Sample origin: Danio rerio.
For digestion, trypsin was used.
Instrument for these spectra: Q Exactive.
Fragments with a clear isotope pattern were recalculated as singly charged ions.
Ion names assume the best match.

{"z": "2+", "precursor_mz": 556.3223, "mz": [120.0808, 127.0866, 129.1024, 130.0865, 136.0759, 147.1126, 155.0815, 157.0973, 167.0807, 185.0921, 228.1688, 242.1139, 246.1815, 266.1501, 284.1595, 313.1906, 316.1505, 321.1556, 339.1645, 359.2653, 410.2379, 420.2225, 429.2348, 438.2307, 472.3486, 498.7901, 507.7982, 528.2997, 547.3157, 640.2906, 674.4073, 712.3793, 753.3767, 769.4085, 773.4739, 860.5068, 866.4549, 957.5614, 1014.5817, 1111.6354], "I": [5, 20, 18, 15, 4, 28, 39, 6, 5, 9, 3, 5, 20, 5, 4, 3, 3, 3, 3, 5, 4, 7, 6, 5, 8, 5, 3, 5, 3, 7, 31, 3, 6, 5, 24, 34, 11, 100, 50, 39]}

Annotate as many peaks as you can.
127.0866 (a2), 129.1024 (y1-H2O), 130.0865 (y1-NH3), 147.1126 (y1), 155.0815 (b2), 157.0973 (int(PS-CO)), 167.0807 (int(PS-H2O)), 185.0921 (int(PS)), 228.1688 (y2-H2O), 242.1139 (int(GPS)), 246.1815 (y2), 266.1501 (int(PSV-H2O)), 284.1595 (int(PSV)), 316.1505 (int(SDL)), 321.1556 (b4-H2O), 339.1645 (b4), 359.2653 (y3), 410.2379 (a5), 420.2225 (b5-H2O), 429.2348 (int(SDLI)), 438.2307 (b5), 472.3486 (y4), 498.7901 (y10-H2O²⁺), 507.7982 (y10²⁺), 547.3157 (prec-H2O²⁺), 640.2906 (b7), 674.4073 (y6), 753.3767 (b8), 773.4739 (y7), 860.5068 (y8), 866.4549 (b9), 957.5614 (y9), 1014.5817 (y10), 1111.6354 (prec)

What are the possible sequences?
PGPSVSDLIVK
Match confidence: good, 90%
Also possible: -

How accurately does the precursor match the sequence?
+1.4 ppm, based on a calculated m/z of 556.3215.